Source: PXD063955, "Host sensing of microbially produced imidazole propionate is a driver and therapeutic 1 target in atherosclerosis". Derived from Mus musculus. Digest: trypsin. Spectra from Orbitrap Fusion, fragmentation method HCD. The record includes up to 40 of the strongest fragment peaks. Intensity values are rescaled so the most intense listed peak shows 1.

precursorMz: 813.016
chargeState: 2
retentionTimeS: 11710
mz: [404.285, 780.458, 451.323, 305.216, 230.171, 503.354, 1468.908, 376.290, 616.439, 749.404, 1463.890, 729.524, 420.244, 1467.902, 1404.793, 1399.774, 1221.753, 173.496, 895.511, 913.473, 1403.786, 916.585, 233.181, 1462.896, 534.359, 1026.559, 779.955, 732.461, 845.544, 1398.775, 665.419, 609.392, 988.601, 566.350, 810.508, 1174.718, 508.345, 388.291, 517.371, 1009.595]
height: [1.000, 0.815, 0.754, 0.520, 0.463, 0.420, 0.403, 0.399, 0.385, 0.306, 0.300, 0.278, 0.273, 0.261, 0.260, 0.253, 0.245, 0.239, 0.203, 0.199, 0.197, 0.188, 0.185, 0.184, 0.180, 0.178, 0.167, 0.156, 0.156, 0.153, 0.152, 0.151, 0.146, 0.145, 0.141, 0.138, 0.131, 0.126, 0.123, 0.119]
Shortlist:
  [TMTpro]-VISALAEVSK[TMTpro] (55%)
Interpreted peaks: 451.323 y1 | 1221.753 y9 | 404.285 b1 | 517.371 b2 | 988.601 b7 | 1174.718 b9 | 376.290 a1 | 305.216 tag ion